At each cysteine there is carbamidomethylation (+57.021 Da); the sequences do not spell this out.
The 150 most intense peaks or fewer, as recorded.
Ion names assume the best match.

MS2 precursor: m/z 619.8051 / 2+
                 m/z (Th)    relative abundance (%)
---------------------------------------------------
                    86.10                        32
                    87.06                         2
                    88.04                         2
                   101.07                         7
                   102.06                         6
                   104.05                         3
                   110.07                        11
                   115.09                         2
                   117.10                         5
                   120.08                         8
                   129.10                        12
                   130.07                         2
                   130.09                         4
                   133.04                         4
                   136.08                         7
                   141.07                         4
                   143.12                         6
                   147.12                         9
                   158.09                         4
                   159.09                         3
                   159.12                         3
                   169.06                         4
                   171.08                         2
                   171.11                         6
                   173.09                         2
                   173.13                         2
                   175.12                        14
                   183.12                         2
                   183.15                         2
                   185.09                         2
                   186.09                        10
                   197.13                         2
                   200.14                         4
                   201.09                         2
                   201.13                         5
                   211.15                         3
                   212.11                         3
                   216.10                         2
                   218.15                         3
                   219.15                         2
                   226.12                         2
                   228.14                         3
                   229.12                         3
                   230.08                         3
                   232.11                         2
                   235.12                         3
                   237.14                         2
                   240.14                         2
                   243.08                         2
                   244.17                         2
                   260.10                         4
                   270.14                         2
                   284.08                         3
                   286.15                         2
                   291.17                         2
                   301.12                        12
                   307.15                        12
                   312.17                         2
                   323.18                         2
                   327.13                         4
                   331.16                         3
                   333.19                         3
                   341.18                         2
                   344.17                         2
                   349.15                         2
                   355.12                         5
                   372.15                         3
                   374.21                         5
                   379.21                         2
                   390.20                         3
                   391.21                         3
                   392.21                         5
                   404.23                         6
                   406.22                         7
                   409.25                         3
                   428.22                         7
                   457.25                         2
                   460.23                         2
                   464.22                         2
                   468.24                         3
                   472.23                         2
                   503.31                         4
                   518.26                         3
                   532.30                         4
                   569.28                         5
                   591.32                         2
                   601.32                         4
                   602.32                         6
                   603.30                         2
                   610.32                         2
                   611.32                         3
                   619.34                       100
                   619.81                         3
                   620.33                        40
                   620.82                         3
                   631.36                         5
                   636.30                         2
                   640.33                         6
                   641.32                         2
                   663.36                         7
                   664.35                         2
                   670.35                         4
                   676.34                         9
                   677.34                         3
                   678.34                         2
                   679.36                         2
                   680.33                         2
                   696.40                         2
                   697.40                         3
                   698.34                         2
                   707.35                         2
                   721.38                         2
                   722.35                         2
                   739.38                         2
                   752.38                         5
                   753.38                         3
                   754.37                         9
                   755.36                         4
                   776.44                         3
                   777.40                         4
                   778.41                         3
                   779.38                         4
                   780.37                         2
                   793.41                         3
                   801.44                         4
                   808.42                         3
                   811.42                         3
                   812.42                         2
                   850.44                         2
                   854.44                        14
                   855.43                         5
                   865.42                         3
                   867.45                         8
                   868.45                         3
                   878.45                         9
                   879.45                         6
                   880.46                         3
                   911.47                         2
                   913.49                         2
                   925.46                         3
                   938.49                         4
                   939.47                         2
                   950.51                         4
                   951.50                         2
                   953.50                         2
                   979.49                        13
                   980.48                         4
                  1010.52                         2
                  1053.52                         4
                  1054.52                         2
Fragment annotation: y1 +K 147.12 | y2 +C 307.15 | y3 +V 406.22 | y4 +Y 569.28 | y5 +A 640.33 | y6 +N 754.37 | y7 +L 867.45 | y8 +A 938.49 | y9 +D 1053.52 | b2 +AN 186.09 | b3 +D 301.12 | b4 +A 372.15 | y1-H2O 129.10 | y1-NH3 130.09 | y9-H2O++ 518.26 | b2-NH3 169.06 | b3-NH3 284.08 | b4-NH3 355.12 | a2 158.09 | imm L/I 86.10 | imm N 87.06 | imm D 88.04 | imm C(cam) 133.04 | imm Y 136.08 | y7 M+1 868.45
Proposed peptide: ANDALNAYVCK
Estimated probability: 99%
Mods: only the fixed ones | Elemental formula: C52H83N15O18S | Theoretical neutral mass: 1237.5761 Da | Mass error: +15.8 ppm | Bonds covered: 9 of 10 | Protein: Integrator complex subunit 3 (INTS3, Q68E01) | Position in protein: 71-81 | Neutral mass: 1237.596 Da | Termini: one end was not made by the enzyme

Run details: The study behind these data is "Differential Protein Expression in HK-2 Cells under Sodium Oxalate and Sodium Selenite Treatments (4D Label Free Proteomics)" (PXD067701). The biological source of the sample is Homo sapiens. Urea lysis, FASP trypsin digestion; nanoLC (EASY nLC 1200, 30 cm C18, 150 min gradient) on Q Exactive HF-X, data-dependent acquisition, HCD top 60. The sample: strain: HK-2; material: cells. The peptides result from digestion with trypsin. The data were collected using HCD fragmentation.